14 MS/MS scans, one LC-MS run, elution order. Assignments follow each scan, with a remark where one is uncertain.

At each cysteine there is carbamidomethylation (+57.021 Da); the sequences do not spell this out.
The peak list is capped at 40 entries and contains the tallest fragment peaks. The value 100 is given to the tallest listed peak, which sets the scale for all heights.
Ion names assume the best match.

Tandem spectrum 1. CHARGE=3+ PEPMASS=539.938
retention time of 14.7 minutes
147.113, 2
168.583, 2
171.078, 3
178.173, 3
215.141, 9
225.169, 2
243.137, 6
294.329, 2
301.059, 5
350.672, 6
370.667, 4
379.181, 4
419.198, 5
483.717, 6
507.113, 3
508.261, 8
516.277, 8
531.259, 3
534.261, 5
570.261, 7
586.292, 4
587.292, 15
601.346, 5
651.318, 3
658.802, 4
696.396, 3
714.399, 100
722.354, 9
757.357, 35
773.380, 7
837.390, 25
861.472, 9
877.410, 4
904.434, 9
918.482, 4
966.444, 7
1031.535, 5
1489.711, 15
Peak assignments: y1 +K = 147.113, y6 = 601.346, y7 +P(ox) = 714.399, y8 +F = 861.472, y9 +G = 918.482, y10 +P(ox) = 1031.535, y10^2 = 516.277, y15 = 1489.711, b6 = 587.292, b7^2 +P(ox) = 350.672, b8 +G = 757.357, b8^2 = 379.181, b9 +F = 904.434, b6-NH3 = 570.261, b8-NH3^2 = 370.667, precursor-NH3^3 = 534.261, P(ox)G internal = 171.078
Putative IDs:
- KGETGNP(ox)GFP(ox)GRP(ox)GAK - toss-up

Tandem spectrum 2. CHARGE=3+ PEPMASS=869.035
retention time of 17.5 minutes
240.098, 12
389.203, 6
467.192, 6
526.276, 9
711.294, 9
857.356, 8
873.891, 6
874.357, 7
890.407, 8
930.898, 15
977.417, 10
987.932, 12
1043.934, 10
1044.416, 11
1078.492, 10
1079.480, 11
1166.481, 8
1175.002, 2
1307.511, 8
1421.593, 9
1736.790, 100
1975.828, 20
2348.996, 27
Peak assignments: y4 = 526.276, y7 +SNY = 890.407, y9 +TS = 1078.492, y14^2 = 873.891, y15^2 +N = 930.898, y16 +N(deam) = 1975.828, y20 = 2348.996, y20^2 = 1175.002, y17-NH3^2 = 1043.934, y20-NH3^2 = 1166.481, b2-NH3 = 240.098
Putative IDs:
- QQSSAQN(deam)NYYNNNTSSNYHQNK - long shot
- QQSSAQ(deam)NNYYNNNTSSNYHQNK - long shot
- QQSSAQNNYYNNN(deam)TSSNYHQNK - long shot
- QQSSAQNNYYN(deam)NNTSSNYHQNK - long shot

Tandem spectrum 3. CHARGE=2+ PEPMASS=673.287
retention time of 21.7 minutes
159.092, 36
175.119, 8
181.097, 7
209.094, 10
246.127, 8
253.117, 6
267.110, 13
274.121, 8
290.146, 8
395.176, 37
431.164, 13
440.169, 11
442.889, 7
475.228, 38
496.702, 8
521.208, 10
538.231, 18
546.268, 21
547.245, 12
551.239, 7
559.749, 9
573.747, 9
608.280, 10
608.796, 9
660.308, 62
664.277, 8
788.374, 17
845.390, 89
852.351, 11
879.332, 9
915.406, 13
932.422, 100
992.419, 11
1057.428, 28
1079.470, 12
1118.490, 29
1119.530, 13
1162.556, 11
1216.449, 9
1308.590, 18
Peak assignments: y2 +AY = 253.117, y10 = 1079.470, b2 +EH = 267.110, b8 = 879.332, b8^2 = 440.169, b9 +I = 992.419, b9^2 = 496.702, b10^2 +T = 547.245, y7-H2O = 788.374, b8-H2O^2 = 431.164, b10-H2O^2 = 538.231, b11-H2O^2 = 573.747, precursor-H2O^2 = 664.277
Putative IDs:
- EHSDASHDITAY - toss-up

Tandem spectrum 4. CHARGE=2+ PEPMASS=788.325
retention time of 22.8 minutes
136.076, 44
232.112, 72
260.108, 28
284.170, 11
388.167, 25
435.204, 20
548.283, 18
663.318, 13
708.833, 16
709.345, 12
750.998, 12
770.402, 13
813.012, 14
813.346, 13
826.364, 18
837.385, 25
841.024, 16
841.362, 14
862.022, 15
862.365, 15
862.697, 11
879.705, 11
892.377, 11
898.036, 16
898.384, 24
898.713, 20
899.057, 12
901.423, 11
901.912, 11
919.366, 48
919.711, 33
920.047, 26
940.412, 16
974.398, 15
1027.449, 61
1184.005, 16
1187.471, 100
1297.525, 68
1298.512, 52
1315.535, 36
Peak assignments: y3 +CQK = 435.204, y4 +L = 548.283, y5 +D = 663.318, y6 +Y = 826.364, y7 +N = 940.412, y8 +S = 1027.449, y9 +C = 1187.471, y10 +Q = 1315.535, b2 +CV = 260.108, b3 +Q = 388.167, y10-H2O = 1297.525, y10-NH3 = 1298.512, a2 = 232.112, immonium Y = 136.076
Putative IDs:
- CVQCSNYDLCQK via the M+1 peak - near certain

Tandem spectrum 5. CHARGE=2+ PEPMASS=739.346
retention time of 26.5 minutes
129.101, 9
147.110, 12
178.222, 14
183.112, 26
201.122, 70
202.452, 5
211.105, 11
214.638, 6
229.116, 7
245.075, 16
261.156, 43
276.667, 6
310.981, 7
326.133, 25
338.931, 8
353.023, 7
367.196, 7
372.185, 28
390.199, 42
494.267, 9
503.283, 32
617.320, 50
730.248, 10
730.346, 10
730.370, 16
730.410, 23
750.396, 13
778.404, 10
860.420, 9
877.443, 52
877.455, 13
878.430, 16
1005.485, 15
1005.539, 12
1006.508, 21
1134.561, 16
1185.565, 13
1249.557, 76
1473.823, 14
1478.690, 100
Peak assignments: y1 +K = 147.110, y2 +N = 261.156, y3 +Q(deam) = 390.199, y4 +I = 503.283, y5 +N = 617.320, y6 +L = 730.410, y7 +M(ox) = 877.443, y8 +Q = 1005.485, y9 +E = 1134.561, y10 +D = 1249.557, b2 +EV = 229.116, y1-H2O = 129.101, y3-H2O = 372.185, y7-NH3 = 860.420, y10-CH4SO = 1185.565, b2-H2O = 211.105, b3-H2O = 326.133, a2 = 201.122, precursor-H2O^2 = 730.346, DE internal = 245.075
Putative IDs:
- EVDEQM(ox)LNIQ(deam)NK - very likely
- EVDEQM(ox)LNIQN(deam)K - long shot

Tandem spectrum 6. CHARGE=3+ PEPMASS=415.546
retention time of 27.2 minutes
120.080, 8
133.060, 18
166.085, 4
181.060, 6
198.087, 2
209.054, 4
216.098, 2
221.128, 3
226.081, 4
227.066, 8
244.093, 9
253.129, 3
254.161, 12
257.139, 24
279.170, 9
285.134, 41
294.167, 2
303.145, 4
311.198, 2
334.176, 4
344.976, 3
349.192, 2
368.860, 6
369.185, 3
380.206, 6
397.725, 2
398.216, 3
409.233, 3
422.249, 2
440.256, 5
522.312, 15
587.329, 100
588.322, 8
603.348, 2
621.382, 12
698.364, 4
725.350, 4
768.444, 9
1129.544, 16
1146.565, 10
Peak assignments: y2 +PH = 253.129, y3 +R = 409.233, y4 +L = 522.312, y5 +V = 621.382, y5^2 = 311.198, y6 +F = 768.444, b2-CH4SO = 198.087, immonium F = 120.080
Putative IDs:
- NM(ox)NTFVLRPH - likely

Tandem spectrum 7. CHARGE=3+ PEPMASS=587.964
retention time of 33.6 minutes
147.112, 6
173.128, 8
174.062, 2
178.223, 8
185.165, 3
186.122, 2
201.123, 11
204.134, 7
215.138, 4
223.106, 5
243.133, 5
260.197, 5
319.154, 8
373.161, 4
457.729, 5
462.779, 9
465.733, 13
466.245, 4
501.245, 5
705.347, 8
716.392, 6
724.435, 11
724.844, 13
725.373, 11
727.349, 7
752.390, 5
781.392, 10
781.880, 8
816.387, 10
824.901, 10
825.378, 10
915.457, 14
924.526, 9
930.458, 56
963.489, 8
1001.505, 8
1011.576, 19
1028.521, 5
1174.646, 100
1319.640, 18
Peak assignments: y1 +K = 147.112, y2 +G = 204.134, y7 = 705.347, y9 +PQ = 930.458, y9^2 = 465.733, y10 +A = 1001.505, y10^2 = 501.245, y13 +GNF = 1319.640, y14^2 +E = 724.844, y15^2 +L = 781.392, y16^2 +S = 824.901, b2 +LS = 201.123, y2-H2O = 186.122, y8-NH3 = 816.387, a2 = 173.128
Putative IDs:
- LSLEGNFAPQSGNKN(deam)GK - very likely

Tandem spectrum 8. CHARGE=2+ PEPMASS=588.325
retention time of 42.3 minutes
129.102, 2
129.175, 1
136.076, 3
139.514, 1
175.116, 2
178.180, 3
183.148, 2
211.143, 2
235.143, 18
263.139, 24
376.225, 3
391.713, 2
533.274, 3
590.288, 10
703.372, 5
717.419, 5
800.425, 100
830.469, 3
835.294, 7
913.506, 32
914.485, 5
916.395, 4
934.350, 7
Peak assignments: y1 +R = 175.116, y4 +TQQ(deam) = 533.274, y5 +G = 590.288, y6 +L = 703.372, y7 +P = 800.425, y8 +L = 913.506, b2 +YV = 263.139, b3 +L = 376.225, y7-H2O^2 = 391.713, a2 = 235.143, LP-CO internal = 183.148, LP internal = 211.143, immonium Y = 136.076
Putative IDs:
- YVLPLGTQQ(deam)R - toss-up
- YVLPLGTQ(deam)QR - toss-up

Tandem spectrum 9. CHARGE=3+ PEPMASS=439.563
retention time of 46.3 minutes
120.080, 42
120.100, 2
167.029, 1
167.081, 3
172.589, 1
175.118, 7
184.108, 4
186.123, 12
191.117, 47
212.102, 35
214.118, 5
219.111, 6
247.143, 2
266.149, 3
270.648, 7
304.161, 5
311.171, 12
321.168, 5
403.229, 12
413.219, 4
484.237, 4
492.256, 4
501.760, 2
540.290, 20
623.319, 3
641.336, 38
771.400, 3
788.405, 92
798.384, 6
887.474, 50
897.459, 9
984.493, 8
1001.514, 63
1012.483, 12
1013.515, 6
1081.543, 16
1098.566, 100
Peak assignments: y1 +R = 175.118, y2 +E = 304.161, y3 +V = 403.229, y4 +H = 540.290, y4^2 = 270.648, y5 +T = 641.336, y5^2 = 321.168, y6 +F = 788.405, y7 +V = 887.474, y8 +N = 1001.514, y9 +P = 1098.566, y10^2 +F = 623.319, b2 +AF = 219.111, b9 = 1013.515, y8-NH3 = 984.493, y8-H2O^2 = 492.256, y9-NH3 = 1081.543, a2 = 191.117, PN-CO internal = 184.108, NV-CO internal = 186.123, PN internal = 212.102, NV internal = 214.118, VF internal = 247.143, PNV internal = 311.171, immonium F = 120.080
Putative IDs:
- AFPNVFTHVER - near certain

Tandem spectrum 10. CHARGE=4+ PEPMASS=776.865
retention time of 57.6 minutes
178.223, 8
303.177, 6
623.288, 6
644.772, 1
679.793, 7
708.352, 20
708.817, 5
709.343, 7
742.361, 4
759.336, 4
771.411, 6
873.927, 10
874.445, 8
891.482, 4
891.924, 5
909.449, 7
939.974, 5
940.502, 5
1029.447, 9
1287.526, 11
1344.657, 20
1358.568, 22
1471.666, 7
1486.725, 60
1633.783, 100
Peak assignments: y2 +QR = 303.177, y10^2 = 623.288, y11 +V = 1344.657, y12^2 +A = 708.352, y13 +A = 1486.725, y14 +F = 1633.783, y15^2 +L = 873.927, y16^2 +A = 909.449, b6 = 742.361, b9 +N(deam)GD = 1029.447, b11 +EE = 1287.526, b12 +A = 1358.568, b12^2 = 679.793, b13 +L = 1471.666, y6-NH3 = 759.336
Putative IDs:
- DRLDLEN(deam)GDEEALFAAVERPSTEQDQR - very likely

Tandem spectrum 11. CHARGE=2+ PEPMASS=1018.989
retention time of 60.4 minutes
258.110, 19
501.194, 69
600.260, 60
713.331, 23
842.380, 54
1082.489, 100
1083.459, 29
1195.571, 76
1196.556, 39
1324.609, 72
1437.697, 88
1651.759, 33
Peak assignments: y10 = 1082.489, y11 +L = 1195.571, y12 +E = 1324.609, y13 +L = 1437.697, b3 +GAE = 258.110, b5 +QD = 501.194, b6 +V = 600.260, b7 +L = 713.331, b8 +E = 842.380
Putative IDs:
- GAEQDVLELGDDDFATTLK - very likely

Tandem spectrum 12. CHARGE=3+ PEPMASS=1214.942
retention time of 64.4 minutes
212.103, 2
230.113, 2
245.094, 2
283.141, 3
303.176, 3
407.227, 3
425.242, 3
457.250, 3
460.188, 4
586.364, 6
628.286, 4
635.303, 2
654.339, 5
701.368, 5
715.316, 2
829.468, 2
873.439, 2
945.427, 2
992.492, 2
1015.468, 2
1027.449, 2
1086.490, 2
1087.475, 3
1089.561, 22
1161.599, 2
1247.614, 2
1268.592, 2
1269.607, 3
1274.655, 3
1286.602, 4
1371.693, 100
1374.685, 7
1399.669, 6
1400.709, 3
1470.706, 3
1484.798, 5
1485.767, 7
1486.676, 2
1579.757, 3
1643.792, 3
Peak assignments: y3 +GAR = 303.176, y6 +GIL = 586.364, y8 +QN(deam) = 829.468, y10 +PY = 1089.561, y12 +NA = 1274.655, y13 +P = 1371.693, y14 +L = 1484.798, y29^2 = 1400.709, b5 = 460.188, b7 +PA = 628.286, b8 +S = 715.316, b12 = 1015.468, b13 +A = 1086.490, b15 +SI = 1286.602, b16 +L = 1399.669, b17 +A = 1470.706, b15-H2O = 1268.592, PN internal = 212.103, GAT internal = 230.113, PM(ox) internal = 245.094, PNA internal = 283.141
Putative IDs:
- SGAPM(ox)PASGATAASILAGGSLDTSALPNAPYQN(deam)GILGAR - very likely
- SGAPM(ox)PASGATAASILAGGSLDTSALPNAPYQ(deam)NGILGAR - long shot

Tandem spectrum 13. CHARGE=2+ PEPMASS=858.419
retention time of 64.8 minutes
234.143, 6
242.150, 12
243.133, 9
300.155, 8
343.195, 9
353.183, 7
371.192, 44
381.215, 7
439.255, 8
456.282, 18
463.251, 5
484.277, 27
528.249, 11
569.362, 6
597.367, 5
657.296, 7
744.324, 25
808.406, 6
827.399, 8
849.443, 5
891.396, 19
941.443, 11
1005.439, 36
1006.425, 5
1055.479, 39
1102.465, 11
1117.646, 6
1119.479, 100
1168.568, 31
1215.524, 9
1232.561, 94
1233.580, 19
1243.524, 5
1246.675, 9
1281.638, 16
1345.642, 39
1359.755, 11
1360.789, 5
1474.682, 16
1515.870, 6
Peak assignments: y2 +SK = 234.143, y3 +F = 381.215, y4 +M(ox) = 528.249, y5 +E = 657.296, y6 +S = 744.324, y7 +F = 891.396, y8 +N = 1005.439, y9 +N = 1119.479, y10 +L = 1232.561, y11 +I = 1345.642, y12 +E = 1474.682, b3 +AGI = 242.150, b4 +E = 371.192, b5 +I = 484.277, b6 +L = 597.367, y7-CH4SO = 827.399, y8-CH4SO = 941.443, y9-CH4SO = 1055.479, y9-NH3 = 1102.465, y10-CH4SO = 1168.568, y10-NH3 = 1215.524, b4-H2O = 353.183, b8-NH3 = 808.406, a4 = 343.195, a5 = 456.282, a6 = 569.362, IE internal = 243.133, GIE internal = 300.155
Putative IDs:
- AGIEILNNFSEM(ox)FSK - near certain

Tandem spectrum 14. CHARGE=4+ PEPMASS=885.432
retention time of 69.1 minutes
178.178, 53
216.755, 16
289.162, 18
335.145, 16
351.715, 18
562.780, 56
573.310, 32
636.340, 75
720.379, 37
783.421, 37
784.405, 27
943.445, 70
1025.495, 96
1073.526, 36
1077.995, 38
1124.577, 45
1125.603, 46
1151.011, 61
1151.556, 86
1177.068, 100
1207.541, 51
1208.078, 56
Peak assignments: y2 +NR = 289.162, y5 +SFL = 636.340, y6 +F = 783.421, y7 +C = 943.445, b10 = 1025.495, b11 +V = 1124.577, b11^2 = 562.780, b21^2 = 1177.068
Putative IDs:
- EEGKAEINPGVLFIDEVHM(ox)LDIECFSFLNR via the M+1 peak - toss-up

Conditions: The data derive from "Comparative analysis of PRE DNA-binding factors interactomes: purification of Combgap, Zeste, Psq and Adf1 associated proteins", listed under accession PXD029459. The sample was obtained from Drosophila melanogaster. S2 nuclear extract immunoprecipitated with antibody-coupled protein A Sepharose, SDS elution, TCA precipitation, SDC reduction/alkylation, trypsin digestion, SDB-RPS StageTip cleanup; nanoLC C18 reverse phase, Orbitrap Fusion Lumos, DDA with HCD. The sample: strain: S2 cells; material: nuclear extract; extract: immunoprecipitation eluate. The digestion used trypsin. What were the spectra measured on? Orbitrap Fusion Lumos.